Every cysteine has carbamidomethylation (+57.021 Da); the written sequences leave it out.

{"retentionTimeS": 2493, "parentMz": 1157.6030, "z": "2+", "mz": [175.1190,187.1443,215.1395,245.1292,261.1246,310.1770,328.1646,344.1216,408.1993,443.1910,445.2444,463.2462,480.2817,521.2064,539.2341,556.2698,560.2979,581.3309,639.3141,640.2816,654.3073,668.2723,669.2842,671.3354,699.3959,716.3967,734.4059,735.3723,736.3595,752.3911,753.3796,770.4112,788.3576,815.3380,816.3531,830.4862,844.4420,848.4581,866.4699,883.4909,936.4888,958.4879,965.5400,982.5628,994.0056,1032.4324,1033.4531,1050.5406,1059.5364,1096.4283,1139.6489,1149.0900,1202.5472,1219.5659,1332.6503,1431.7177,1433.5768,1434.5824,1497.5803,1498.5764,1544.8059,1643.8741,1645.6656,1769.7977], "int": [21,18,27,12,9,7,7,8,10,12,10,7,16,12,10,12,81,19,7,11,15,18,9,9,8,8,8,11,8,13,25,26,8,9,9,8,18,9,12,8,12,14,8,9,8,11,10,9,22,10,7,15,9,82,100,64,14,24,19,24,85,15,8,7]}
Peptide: TLIDNNVLVICTNGGGIPCKR
Estimated probability: 99%
Mods: only the fixed ones; Theoretical neutral mass: 2313.1933 Da; Share of listed intensity explained: 67%; Measured neutral mass: 2313.191 Da
Interpreted peaks:
175.1190	y_1
187.1443	a_2
215.1395	b_2
328.1646	internal-NNV
344.1216	internal-DNN
443.1910	internal-DNNV
463.2462	y_3
560.2979	y_4
654.3073	b_6-NH3
671.3354	b_6
752.3911	b_7-H2O
753.3796	b_7-NH3
770.4112	b_7
844.4420	y_8
866.4699	b_8-NH3
883.4909	b_8
936.4888	y_17++
958.4879	y_9
965.5400	b_9-NH3
982.5628	b_9
994.0056	y_18++
1050.5406	y_19++
1059.5364	y_10
1149.0900	precursor-NH3++
1202.5472	y_11-NH3
1219.5659	y_11
1332.6503	y_12
1431.7177	y_13
1544.8059	y_14
1643.8741	y_15

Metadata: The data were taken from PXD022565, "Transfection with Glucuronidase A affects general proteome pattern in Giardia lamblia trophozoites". Biological source: Giardia duodenalis assemblage B. Experimental condition: strain: WBC6; material: trophozoites; genotype: wild type (untransfected); medium: modified TYI-S-33. Digest: trypsin. The peptide ions were fragmented by HCD; the mass spectrometer was Q Exactive HF.